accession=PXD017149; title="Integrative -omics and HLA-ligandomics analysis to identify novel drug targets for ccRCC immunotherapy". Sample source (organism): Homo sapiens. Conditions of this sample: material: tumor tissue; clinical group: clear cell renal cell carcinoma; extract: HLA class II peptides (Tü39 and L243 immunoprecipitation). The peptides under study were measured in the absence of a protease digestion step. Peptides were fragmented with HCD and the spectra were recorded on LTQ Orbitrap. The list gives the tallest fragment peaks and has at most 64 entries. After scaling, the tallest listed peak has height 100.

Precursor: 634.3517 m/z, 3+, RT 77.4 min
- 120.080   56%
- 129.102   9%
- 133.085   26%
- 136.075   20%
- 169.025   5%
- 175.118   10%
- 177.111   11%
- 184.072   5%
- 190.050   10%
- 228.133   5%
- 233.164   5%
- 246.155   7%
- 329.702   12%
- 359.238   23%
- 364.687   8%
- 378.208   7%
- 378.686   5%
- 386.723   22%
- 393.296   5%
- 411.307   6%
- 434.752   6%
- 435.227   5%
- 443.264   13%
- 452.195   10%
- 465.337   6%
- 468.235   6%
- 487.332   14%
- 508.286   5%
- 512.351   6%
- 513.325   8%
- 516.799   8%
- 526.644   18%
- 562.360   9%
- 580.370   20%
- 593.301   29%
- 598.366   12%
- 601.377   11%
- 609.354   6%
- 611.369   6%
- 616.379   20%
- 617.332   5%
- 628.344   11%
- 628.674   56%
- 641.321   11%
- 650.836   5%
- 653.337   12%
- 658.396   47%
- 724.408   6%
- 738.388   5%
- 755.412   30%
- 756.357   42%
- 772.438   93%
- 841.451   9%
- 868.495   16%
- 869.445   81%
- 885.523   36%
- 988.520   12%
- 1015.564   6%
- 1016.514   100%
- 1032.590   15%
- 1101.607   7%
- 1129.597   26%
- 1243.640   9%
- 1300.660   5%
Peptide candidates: {"[Gln->pyro-Glu]-QPDLRYLFLNGNKLAR": "almost certain"}
Error: +0.7 ppm
Intensity explained: 80%
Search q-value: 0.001
Source protein: Leucine-rich alpha-2-glycoprotein (LRG1, P02750)
Organism: Homo sapiens
Stretches of unproven order: Q1-D3, L4-R5
Explained peaks:
- 120.080   56% "F immonium"
- 129.102   9% "?"
- 133.085   26% "?"
- 136.075   20% "Y immonium"
- 169.025   5% "?"
- 175.118   10% "y1"
- 177.111   11% "?"
- 184.072   5% "?"
- 190.050   10% "?"
- 228.133   5% "internal LN"
- 233.164   5% "?"
- 246.155   7% "y2"
- 329.702   12% "y6^2"
- 359.238   23% "y3"
- 364.687   8% "?"
- 378.208   7% "y7-NH3^2"
- 378.686   5% "b6^2"
- 386.723   22% "y7^2"
- 393.296   5% "?"
- 411.307   6% "?"
- 434.752   6% "y8-NH3^2"
- 435.227   5% "b7^2"
- 443.264   13% "y8^2"
- 452.195   10% "?"
- 465.337   6% "?"
- 468.235   6% "?"
- 487.332   14% "y4"
- 508.286   5% "y9-NH3^2"
- 512.351   6% "?"
- 513.325   8% "?"
- 516.799   8% "y9^2"
- 526.644   18% "y13^3"
- 562.360   9% "?"
- 580.370   20% "?"
- 593.301   29% "b5"
- 598.366   12% "?"
- 601.377   11% "y5"
- 609.354   6% "?"
- 611.369   6% "?"
- 616.379   20% "?"
- 617.332   5% "?"
- 628.344   11% "precursor-H2O^3"
- 628.674   56% "precursor-NH3^3"
- 641.321   11% "?"
- 650.836   5% "b11^2"
- 653.337   12% "?"
- 658.396   47% "y6"
- 724.408   6% "y12-NH3^2"
- 738.388   5% "?"
- 755.412   30% "y7-NH3"
- 756.357   42% "b6"
- 772.438   93% "y7"
- 841.451   9% "a7"
- 868.495   16% "y8-NH3"
- 869.445   81% "b7"
- 885.523   36% "y8"
- 988.520   12% "a8"
- 1015.564   6% "y9-NH3"
- 1016.514   100% "b8"
- 1032.590   15% "y9"
- 1101.607   7% "a9"
- 1129.597   26% "b9"
- 1243.640   9% "b10"
- 1300.660   5% "b11"